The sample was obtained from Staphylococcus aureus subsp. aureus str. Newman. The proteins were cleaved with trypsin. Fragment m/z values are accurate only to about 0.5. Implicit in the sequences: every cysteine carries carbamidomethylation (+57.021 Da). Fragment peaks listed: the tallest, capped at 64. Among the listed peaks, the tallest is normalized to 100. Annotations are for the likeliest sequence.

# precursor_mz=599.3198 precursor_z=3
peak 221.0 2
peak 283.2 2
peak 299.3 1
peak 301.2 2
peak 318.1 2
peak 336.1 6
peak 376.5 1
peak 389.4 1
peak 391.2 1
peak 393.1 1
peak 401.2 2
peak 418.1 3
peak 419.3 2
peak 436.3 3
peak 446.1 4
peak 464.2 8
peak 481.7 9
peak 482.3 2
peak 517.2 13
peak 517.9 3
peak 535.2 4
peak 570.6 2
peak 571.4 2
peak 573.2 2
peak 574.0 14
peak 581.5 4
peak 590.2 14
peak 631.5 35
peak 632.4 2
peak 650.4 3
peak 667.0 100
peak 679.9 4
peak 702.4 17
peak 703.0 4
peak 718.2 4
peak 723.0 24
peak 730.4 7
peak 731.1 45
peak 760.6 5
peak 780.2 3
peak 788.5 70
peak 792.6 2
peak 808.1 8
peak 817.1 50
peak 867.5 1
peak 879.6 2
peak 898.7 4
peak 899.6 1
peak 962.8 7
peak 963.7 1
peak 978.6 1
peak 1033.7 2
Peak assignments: 962.8 [y8]; 1033.7 [y9 +A]; 574.0 [y10^2 +I]; 631.5 [y11^2 +D]; 667.0 [y12^2 +A]; 702.4 [y13^2 +A]; 731.1 [y14^2 +G]; 788.5 [y15^2 +D]; 817.1 [y16^2 +G]; 221.0 [b2 +YG]; 336.1 [b3 +D]; 464.2 [b5 +GA]; 535.2 [b6 +A]; 650.4 [b7 +D]; 318.1 [b3-18]; 446.1 [b5-18]; 481.7 [y8^2 or y14-18^3]; 517.2 [b6-18 or y9^2]; 963.7 [y8+i]
Best candidate: YGDGAADIAPIFGLNK[Label:13C(6)15N(2)]R[Label:13C(6)15N(4)] (0.99)
Modifications: a heavy SILAC label on K16 and a heavy SILAC label on R17 | Molecular formula: C68[13C]12H124N16[15N]6O24 | Calculated monoisotopic mass: 1794.9384 Da | Precursor mass error: -0.4 ppm | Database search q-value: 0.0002 | Protein: NH(3)-dependent NAD(+) synthetase (nadE, A6QIE0) | Taxon: Staphylococcus aureus | Measured neutral mass: 1794.938 Da | Order not fixed by the main ion series: P10-R17